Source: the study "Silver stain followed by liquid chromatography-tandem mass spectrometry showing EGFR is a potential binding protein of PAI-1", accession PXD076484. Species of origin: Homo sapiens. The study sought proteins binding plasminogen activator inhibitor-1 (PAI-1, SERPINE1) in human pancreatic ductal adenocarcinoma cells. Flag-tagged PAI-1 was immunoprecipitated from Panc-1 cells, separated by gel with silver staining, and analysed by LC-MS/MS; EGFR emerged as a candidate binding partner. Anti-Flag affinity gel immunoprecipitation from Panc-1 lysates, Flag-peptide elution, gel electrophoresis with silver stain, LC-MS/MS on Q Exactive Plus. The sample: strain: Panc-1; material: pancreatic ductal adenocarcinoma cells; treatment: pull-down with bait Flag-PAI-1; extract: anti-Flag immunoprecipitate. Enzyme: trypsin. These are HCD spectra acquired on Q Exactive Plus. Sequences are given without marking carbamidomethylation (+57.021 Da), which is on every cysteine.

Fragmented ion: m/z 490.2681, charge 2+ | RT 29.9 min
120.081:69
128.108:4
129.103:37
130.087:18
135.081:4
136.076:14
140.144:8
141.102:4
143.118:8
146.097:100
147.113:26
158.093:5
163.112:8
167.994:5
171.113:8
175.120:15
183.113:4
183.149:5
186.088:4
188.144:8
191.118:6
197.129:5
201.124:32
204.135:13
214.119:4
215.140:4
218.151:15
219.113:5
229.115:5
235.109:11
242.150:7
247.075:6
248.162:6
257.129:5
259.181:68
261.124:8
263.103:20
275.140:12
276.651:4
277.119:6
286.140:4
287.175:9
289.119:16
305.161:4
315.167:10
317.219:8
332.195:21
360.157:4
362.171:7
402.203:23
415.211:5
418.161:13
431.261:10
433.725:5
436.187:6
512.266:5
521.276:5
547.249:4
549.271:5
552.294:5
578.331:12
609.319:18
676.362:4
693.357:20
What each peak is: 120.081 (Imm-F), 129.103 (y1-18), 130.087 (y1-17), 147.113 (y1), 158.093 (internal NA-28), 186.088 (internal NA), 201.124 (y2-17), 214.119 (internal VN), 218.151 (y2), 235.109 (internal FD-28), 259.181 (a2), 263.103 (internal FD), 287.175 (b2), 315.167 (y3-17), 332.195 (y3), 362.171 (internal DFV), 402.203 (b3), 431.261 (y4), 521.276 (a4), 549.271 (b4), 578.331 (y5), 693.357 (y6)
Assignment: (+26.02)-LFDFVNAK (confidence 0.90)
Modified residues: an acetaldehyde adduct on the N-terminus; Theoretical neutral mass: 978.5175 Da; Precursor mass error: +4.3 ppm; Cleavages seen: 6 of 7; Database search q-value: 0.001; From protein: FACT complex subunit SSRP1 (SSRP1, Q08945); Protein positions: 414-421; Precursor neutral mass: 978.522 Da